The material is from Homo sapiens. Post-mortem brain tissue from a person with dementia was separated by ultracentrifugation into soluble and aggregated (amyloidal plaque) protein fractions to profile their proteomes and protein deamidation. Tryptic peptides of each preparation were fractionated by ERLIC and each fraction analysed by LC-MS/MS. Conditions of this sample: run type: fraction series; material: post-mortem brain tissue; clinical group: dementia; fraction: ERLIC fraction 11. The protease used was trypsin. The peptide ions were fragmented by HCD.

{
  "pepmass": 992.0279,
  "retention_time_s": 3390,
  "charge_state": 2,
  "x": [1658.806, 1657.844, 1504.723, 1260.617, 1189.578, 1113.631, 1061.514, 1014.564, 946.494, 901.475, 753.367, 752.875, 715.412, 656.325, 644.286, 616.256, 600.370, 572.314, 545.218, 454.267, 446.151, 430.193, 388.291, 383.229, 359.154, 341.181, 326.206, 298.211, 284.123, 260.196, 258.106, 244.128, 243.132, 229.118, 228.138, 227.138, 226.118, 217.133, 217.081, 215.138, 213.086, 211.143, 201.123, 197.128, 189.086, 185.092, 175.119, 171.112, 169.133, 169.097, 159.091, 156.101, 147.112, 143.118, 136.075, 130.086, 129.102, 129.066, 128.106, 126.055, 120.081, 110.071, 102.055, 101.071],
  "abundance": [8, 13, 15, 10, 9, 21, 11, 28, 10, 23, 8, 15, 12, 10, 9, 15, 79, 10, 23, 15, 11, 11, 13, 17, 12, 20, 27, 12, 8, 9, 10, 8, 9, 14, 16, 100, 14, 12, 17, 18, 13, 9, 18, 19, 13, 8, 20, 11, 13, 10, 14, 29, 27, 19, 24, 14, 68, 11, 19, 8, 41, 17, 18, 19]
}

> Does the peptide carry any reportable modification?
Yes, this peptide has acetylation on the N-terminus.

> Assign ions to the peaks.
147.112 → y1
260.196 → y2
388.291 → y3
600.370 → y5
901.475 → y7
1014.564 → y8
1113.631 → y9
1657.844 → y15
156.101 → b1
227.138 → b2
326.206 → b3
383.229 → b4
656.325 → b7
129.102 → y1-H2O
130.086 → y1-NH3
128.106 → a1
298.211 → a3
143.118 → AV-CO internal
171.112 → AV internal
185.092 → DP-CO internal
213.086 → DP internal
244.128 → DK internal
341.181 → PDK internal
359.154 → VGSD internal
454.267 → PDKL internal
159.091 → imm(W)

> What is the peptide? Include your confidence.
{"[Acetyl]-IAVGSDADVVIWDPDKLK": "99%"}

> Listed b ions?
b1, b2, b3, b4 and b7.

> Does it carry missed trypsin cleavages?
1 found, after K16.

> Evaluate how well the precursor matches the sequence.
theoretical_mz=992.0253; error=+2.6 ppm.